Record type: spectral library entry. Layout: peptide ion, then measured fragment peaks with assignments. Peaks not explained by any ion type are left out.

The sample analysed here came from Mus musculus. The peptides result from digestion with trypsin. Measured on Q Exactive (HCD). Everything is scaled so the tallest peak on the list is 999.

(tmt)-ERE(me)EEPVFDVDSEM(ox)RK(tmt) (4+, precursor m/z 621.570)
102.06 146 Imm-E
112.09 65 Imm-R-NH3
120.08 270 Imm-F
230.17 837 tag ion
258.16 165 b2++
266.69 59 y2++
308.21 720 y3-CH4SO++
329.69 51 b3++
340.21 64 y3++
359.21 68 b1+
376.28 434 y1+
394.21 303 b4++
416.25 999 y5-CH4SO++
448.25 95 y5++
458.73 477 b5++
498.29 89 b2-NH3+
507.26 360 b6++
515.35 49 y2-NH3+
556.79 267 b7++
605.57 337 parent-CH4SO++++
605.82 574 parent-CH4SO++++ 13C
606.07 375 parent-CH4SO++++ 13C2
630.33 57 b8++
630.83 76 b8++ 13C
641.35 106 b3-NH3+
687.84 753 b9++
688.34 762 b9++ 13C
770.39 122 b4-NH3+
794.89 160 b11++
795.39 228 b11++ 13C
829.40 51 b12-H2O++
899.43 168 b5-NH3+
916.46 102 b5+
Match probability: 0.85

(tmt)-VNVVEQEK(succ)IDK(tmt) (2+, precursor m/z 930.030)
230.17 999 tag ion
301.24 188 a1+
329.24 223 b1+
359.25 29 y1-NH3+
376.28 657 y1+
415.29 50 a2+
443.28 389 b2+
491.30 126 y2+
514.36 214 a3+
542.35 253 b3+
604.39 87 y3+
613.42 24 a4+
641.42 189 b4+
742.47 27 a5+
770.46 101 b5+
832.50 53 y4+
898.52 62 b6+
921.51 29 parent-NH3++
961.54 26 y5+
1027.56 77 b7+
1072.57 24 y6-NH3+
1089.60 21 y6+
1218.63 34 y7+
1255.67 32 b8+
1317.71 21 y8+
1483.79 38 b10+
Match probability: 0.90